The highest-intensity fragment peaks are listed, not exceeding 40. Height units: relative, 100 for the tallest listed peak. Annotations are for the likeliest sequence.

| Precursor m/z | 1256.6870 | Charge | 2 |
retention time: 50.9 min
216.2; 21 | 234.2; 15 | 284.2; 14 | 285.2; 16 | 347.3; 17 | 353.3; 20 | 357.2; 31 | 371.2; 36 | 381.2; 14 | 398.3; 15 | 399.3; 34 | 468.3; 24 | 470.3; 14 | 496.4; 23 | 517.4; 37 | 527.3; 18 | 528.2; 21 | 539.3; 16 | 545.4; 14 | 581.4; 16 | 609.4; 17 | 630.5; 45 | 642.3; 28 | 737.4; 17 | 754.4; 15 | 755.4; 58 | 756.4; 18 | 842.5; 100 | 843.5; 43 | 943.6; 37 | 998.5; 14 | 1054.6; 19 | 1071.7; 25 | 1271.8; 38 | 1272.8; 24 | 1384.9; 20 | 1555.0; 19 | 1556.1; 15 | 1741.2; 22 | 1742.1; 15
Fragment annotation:
234.2 y_2
347.3 y_3
517.4 y_5
630.5 y_6
842.5 y_8
943.6 y_9
1071.7 y_10
1271.8 y_12
1384.9 y_13
1555.0 y_15
1741.2 y_16
216.2 b_2
545.4 b_5
1054.6 y_10-17
285.2 b_3-18
398.3 b_4-18
399.3 b_4-17
527.3 b_5-18
528.2 b_5-17
642.3 b_6-17
754.4 b_7-18
755.4 b_7-17
998.5 b_9-17
756.4 b_7-17 isotope
843.5 y_8 isotope
1272.8 y_12 isotope
1556.1 y_15 isotope
1742.1 y_16 isotope
Plausible peptides:
1) QSSLENIWGLISIQTPDLGLLSK (99%)
Modifications: none; Chemical formula: C113H186N28O36; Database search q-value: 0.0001; Protein: Apolipophorins (LOC408961, A0A7M7SQ18); Residues: 2750-2772; Organism: Apis mellifera; Order taken from the database: Q1-S2, S3-E5, N6-I7, G9-L10, S12-I13, P16-D17, G19-L20, S22-K23

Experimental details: The sample analysed here came from Apis mellifera. Hemolymph hemocytes pelleted, washed with EDTA-DPBS or EDTA-ABC, cell-surface shaving with trypsin 1 h at 37°C, supernatant further digested 16 h, Omix tip cleanup; nano LC (uPAC column) on Orbitrap Exploris 240, 60 min DDA shotgun. Conditions of this sample: material: hemocytes; extract: cell-surface tryptic shaving peptides. Digestion protease: trypsin. Note that the data were acquired on Orbitrap Exploris 240 with HCD fragmentation. Fragments were measured at unit resolution, so match them within 0.5 m/z.